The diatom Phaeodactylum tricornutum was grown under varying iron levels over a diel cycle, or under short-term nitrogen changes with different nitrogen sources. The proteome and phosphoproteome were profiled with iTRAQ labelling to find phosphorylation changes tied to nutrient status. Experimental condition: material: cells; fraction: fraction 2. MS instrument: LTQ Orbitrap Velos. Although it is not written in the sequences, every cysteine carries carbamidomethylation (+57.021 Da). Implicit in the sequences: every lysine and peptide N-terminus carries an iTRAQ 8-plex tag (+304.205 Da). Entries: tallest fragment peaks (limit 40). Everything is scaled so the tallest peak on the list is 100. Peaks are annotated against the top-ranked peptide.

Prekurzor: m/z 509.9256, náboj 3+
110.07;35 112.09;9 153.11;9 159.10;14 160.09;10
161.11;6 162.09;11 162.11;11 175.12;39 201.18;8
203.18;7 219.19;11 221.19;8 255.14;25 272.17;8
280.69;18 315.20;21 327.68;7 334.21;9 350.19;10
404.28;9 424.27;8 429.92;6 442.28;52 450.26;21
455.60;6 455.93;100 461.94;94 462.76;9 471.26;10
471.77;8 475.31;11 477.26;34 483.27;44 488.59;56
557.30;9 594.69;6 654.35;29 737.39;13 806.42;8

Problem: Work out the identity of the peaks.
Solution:
112.09,R-NH3 immonium
175.12,y1
255.14,y2-NH3
272.17,y2
280.69,b2++
315.20,b3-H3PO4++
327.68,y6++
404.28,b1
424.27,y4-H2O
442.28,y4
477.26,parent-H3PO4+++
488.59,parent-CH4SO+++
557.30,y5
654.35,y6
737.39,y7-CH4SO

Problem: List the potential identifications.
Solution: VRS[Phospho]M[Oxidation]PDGIPR, probability 99%

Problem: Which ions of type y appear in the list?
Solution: y1, y2, y4, y5 and y6.